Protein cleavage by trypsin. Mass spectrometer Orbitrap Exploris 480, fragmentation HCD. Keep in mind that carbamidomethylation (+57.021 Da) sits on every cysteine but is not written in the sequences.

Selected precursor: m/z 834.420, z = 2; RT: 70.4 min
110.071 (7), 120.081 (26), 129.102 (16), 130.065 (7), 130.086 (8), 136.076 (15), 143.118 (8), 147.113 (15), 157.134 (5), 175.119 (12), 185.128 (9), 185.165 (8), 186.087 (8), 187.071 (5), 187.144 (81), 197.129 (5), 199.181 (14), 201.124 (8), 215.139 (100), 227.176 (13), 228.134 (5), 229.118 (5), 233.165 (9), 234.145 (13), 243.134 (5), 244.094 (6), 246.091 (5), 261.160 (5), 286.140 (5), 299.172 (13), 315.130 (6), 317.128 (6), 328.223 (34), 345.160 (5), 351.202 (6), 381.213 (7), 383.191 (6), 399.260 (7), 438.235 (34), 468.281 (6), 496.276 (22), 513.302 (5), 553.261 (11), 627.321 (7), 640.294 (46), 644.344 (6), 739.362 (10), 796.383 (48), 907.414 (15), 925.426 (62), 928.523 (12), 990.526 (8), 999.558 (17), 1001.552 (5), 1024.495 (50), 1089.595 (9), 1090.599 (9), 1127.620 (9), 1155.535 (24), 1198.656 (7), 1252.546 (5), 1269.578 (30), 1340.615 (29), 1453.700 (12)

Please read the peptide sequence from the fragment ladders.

The neutral mass is 1666.825 Da for the 2+ precursor at m/z 834.420.

y series, read from the C-terminus, beginning at water plus a proton (19.018):
y1 147.113: +128.095 = K
y2 234.145: +87.032 = S
y3 381.213: +147.068 = F
y4 438.235: +57.022 = G
y5 553.261: +115.026 = perhaps D
y6 640.294: +87.033 = S
y7 739.362: +99.068 = V
y8 796.383: +57.021 = G
y9 925.426: +129.043 = E
y10 1024.495: +99.069 = V
y11 1155.535: +131.040 = M
y12 1269.578: +114.043 = N
y13 1340.615: +71.037 = A
y14 1453.700: +113.085 = L/I
Spacing between the final y ion and MH+: 214.13 = possibly L/I + T

Beginning at a proton (1.007), read the b ions from the N-terminus:
b2 215.139: +214.132 = possibly L/I + T
b3 328.223: +113.084 = L/I
b4 399.260: +71.037 = A
b5 513.302: +114.042 = N
b6 644.344: +131.042 = M

The steps fix <214.132>LANMVEGVS<115.026>GFSK, where a mass stands for residues that they leave open. I and L are not distinguished.

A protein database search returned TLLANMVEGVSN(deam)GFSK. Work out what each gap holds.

214.132: TL, 214.132 by calculation
115.026: N(deam), 115.027 by calculation
Peptide mass: 1666.824 Da (calculated).

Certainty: 0.99
Annotation:
ion	m/z
b2	215.139
a2	187.144
y9	925.426
y10	1024.495
y8	796.383
y6	640.294
b3	328.223
y4	438.235
y12	1269.578
y13	1340.615
imm F	120.081
y11	1155.535
b5-NH3	496.276
y1-H2O	129.102
y9-H2O	907.414
y1	147.113
LL-CO internal	199.181
LAN internal	299.172
y2	234.145
LL internal	227.176
y14	1453.700
y5	553.261
y7	739.362
LA internal	185.128
VE-CO internal	201.124
y1-NH3	130.086
AN internal	186.087
b4	399.260
y3	381.213
b6-NH3	627.321
ANM internal	317.128
b6	644.344
EG internal	187.071
y12-NH3	1252.546
b5	513.302
b2-H2O	197.129
NM internal	246.091
VEG internal	286.140
LA-CO internal	157.134
VE internal	229.118
NMV internal	345.160